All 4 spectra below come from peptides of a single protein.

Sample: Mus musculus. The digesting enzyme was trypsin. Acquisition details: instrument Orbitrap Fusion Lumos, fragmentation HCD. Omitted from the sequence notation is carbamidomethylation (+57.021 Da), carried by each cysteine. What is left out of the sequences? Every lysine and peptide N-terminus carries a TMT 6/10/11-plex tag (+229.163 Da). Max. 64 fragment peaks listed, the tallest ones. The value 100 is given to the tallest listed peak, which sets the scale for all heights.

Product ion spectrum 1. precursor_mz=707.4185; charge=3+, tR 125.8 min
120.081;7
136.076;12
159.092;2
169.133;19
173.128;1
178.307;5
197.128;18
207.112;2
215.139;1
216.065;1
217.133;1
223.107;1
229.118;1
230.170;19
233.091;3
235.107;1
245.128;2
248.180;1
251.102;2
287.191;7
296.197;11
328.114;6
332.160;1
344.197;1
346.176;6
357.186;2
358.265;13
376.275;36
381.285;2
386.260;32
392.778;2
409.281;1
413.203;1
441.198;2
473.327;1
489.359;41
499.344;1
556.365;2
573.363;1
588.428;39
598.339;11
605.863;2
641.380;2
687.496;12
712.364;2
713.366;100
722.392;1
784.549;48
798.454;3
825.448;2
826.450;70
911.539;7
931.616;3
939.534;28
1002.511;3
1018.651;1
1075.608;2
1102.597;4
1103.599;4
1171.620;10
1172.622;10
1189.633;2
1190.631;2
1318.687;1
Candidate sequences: {"GVPDDLLYSFPVVIK": "99%"}
Peak annotations: 376.275: y1; 489.359: y2; 588.428: y3; 687.496: y4; 784.549: y5; 392.778: y5²⁺; 931.616: y6; 1018.651: y7; 287.191: b1; 386.260: b2; 598.339: b4; 713.366: b5; 826.450: b6; 939.534: b7; 1102.597: b8; 1189.633: b9; 1171.620: b9-H2O; 1318.687: b10-H2O; 358.265: a2; 798.454: a6; 911.539: a7; 169.133: int(VP-CO); 197.128: int(VP); 207.112: int(SF-CO); 217.133: int(FP-CO); 223.107: int(YS-CO); 229.118: int(DL); 233.091: int(YS-H2O); 235.107: int(SF); 245.128: int(FP); 251.102: int(YS); 296.197: int(PVV); 328.114: int(PDD); 332.160: int(SFP); 344.197: int(FPV); 409.281: int(PVVI); 441.198: int(PDDL); 120.081: F immonium; 136.076: Y immonium; 230.170: tag ion; 1103.599: b8 isotope; 1172.622: b9-H2O isotope; 1190.631: b9 isotope

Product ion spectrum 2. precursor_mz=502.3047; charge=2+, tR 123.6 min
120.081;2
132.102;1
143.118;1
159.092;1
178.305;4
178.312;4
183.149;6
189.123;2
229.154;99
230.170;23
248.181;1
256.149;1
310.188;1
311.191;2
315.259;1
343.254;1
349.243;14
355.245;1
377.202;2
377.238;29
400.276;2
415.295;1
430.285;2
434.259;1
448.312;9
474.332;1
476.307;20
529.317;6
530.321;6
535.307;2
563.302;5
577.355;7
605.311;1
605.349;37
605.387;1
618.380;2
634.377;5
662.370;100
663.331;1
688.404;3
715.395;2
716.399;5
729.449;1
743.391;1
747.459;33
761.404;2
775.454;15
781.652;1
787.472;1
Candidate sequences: {"FVEGLPI": "98%"}
Peak annotations: 132.102: y1; 229.154: y2; 377.238: b1; 476.307: b2; 605.349: b3; 662.370: b4; 775.454: b5; 349.243: a1; 448.312: a2; 577.355: a3; 634.377: a4; 747.459: a5; 120.081: F immonium; 230.170: tag ion

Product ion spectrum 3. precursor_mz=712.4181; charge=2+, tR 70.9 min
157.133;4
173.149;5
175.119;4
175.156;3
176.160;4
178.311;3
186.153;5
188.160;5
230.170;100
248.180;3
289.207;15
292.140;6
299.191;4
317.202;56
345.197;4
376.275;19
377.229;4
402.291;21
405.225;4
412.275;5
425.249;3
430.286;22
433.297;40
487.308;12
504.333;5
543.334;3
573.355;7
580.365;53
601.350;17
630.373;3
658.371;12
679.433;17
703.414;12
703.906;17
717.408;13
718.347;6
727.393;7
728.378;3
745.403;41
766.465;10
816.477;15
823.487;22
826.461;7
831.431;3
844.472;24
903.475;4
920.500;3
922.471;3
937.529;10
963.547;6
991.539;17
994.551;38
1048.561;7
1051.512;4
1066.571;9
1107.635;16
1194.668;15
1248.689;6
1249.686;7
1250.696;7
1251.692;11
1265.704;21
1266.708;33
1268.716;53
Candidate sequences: {"SIGNGSVFGK": "99%"}
Peak annotations: 376.275: y1; 433.297: y2; 580.365: y3; 679.433: y4; 766.465: y5; 823.487: y6; 937.529: y7; 994.551: y8; 1107.635: y9; 317.202: b1; 430.286: b2; 487.308: b3; 601.350: b4; 658.371: b5; 745.403: b6; 844.472: b7; 991.539: b8; 1048.561: b9; 920.500: y7-NH3; 412.275: b2-H2O; 727.393: b6-H2O; 728.378: b6-NH3; 826.461: b7-H2O; 289.207: a1; 402.291: a2; 573.355: a4; 630.373: a5; 717.408: a6; 816.477: a7; 963.547: a8; 703.414: prec-H2O²⁺; 703.906: prec-NH3²⁺; 230.170: tag ion

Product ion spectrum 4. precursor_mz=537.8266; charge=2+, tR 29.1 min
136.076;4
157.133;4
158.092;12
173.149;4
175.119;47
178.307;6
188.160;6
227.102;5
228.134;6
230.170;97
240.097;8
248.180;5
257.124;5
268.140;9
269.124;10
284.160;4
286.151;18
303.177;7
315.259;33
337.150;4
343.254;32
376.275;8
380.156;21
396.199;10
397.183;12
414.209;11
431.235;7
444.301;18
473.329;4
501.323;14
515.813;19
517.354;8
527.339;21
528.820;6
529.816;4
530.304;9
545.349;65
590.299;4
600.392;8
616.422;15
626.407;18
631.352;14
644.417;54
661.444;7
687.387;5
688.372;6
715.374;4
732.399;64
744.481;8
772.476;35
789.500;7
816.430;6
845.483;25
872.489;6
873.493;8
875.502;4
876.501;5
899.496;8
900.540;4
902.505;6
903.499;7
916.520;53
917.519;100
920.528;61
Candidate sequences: {"ITTVQQR": "99%"}
Peak annotations: 175.119: y1; 303.177: y2; 431.235: y3; 530.304: y4; 631.352: y5; 732.399: y6; 343.254: b1; 444.301: b2; 545.349: b3; 644.417: b4; 772.476: b5; 900.540: b6; 158.092: y1-NH3; 286.151: y2-NH3; 414.209: y3-NH3; 715.374: y6-NH3; 527.339: b3-H2O; 626.407: b4-H2O; 315.259: a1; 517.354: a3; 616.422: a4; 744.481: a5; 528.820: prec-H2O²⁺; 228.134: int(VQ); 257.124: int(QQ); 230.170: tag ion

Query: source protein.
Malate dehydrogenase, cytoplasmic (Mdh1, P14152).

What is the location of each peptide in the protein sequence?
SIGNGSVFGK (23-32), ITTVQQR (224-230), GVPDDLLYSFPVVIK (279-293), FVEGLPI (299-305).

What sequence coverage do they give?
Coverage = 39/334 residues = 12%.